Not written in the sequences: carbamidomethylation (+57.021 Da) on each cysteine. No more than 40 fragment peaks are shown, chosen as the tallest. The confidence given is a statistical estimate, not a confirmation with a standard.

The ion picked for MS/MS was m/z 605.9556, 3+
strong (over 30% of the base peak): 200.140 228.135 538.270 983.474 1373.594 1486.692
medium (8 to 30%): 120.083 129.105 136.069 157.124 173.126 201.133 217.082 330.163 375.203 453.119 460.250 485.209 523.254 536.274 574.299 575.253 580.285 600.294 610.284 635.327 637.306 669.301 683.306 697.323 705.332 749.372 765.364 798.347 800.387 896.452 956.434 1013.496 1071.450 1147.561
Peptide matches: {"DTLLSSKDSAEMYAER": 0.99}
PTMs: none; Molecular formula: C75H122N20O30S; Theoretical neutral mass: 1814.8356 Da; Mass error: +5.1 ppm; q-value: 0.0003; Protein's organism: Cucumis melo; Residues whose order the peaks leave open: D1-T2, S5-K7, D8-A10, A14-R16
Fragment ions: b2 at 217.082, b3 at 330.163, y3 at 375.203, y4 at 538.270, y5 at 669.301, y6 at 798.347, y14++ at 800.387, y9 at 1071.450, b11 at 1147.561, y12 at 1373.594, y13 at 1486.692

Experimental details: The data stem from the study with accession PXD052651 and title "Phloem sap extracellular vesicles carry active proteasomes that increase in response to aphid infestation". Sampled organism(s): Cucumis melo var. momordica. The sample: material: phloem sap extracellular vesicles. Digested with trypsin. The peptides were measured on TripleTOF 5600.